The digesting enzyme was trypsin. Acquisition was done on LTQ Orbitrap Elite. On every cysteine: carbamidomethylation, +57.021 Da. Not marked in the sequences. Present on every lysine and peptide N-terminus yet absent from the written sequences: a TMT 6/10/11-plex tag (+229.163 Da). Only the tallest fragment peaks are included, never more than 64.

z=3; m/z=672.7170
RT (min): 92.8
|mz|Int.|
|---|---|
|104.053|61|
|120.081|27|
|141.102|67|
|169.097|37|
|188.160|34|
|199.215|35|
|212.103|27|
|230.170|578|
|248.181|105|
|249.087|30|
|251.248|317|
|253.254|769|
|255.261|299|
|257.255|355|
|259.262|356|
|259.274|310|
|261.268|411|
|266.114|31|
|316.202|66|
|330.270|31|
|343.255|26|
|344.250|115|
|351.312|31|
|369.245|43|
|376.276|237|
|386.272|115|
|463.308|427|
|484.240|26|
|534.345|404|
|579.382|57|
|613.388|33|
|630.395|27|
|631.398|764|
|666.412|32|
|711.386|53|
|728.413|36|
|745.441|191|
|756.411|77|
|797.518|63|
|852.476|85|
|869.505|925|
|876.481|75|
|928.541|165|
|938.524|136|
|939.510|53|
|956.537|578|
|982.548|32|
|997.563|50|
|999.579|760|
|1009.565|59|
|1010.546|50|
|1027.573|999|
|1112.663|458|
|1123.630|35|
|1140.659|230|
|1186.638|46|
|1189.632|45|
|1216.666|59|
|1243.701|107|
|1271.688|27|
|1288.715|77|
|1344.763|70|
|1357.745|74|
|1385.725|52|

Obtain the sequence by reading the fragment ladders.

Converting the precursor at m/z 672.7170 (3+) to neutral mass gives 2015.129 Da.

y series, read from the C-terminus, starting from water plus a proton (19.018):
y1 376.276: +357.258 = K(+229.16)
y2 463.308: +87.032 = S
y3 534.345: +71.037 = A
y4 631.398: +97.053 = P
y5 745.441: +114.043 = N
y6 876.481: +131.040 = M
Delta (MH+ - last y): 1139.66 = a gap that this step does not resolve

b series (read from the N-terminus; start 1.007, a proton):
b1 386.272: +385.265 = R with the terminal +229.16
b? 869.505: +483.233 = a gap that this step does not resolve
b? 956.537: +87.032 = S
b? 1027.573: +71.036 = A
b? 1140.659: +113.086 = L/I
b? 1271.688: +131.029 = M

What the steps support is R{483.233}SALMNPASK; they leave the rest open. L is written for L/I.

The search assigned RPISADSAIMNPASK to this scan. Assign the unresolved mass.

483.233 Da is PISAD, whose residues add up to 483.233.
Peptide mass: 2015.124 Da (calculated).

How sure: 0.99
Peak annotations:
ion	m/z
imm M	104.05
internal PA-CO	141.10
internal PA	169.10
internal NP	212.10
intact tag	230.17
y4++	316.20
y1	376.28
b1	386.27
y2	463.31
internal PISAD	484.24
y3	534.35
b3-NH3	579.38
y4-H2O	613.39
y4	631.40
b4-NH3	666.41
y5-NH3	728.41
y5	745.44
b6-NH3	852.48
b6	869.51
y6	876.48
a7	928.54
b7-H2O	938.52
b7-NH3	939.51
b7	956.54
a8	999.58
b8-H2O	1009.57
b8-NH3	1010.55
b8	1027.57
a9	1112.66
b9-NH3	1123.63
b9	1140.66
a10	1243.70
b10	1271.69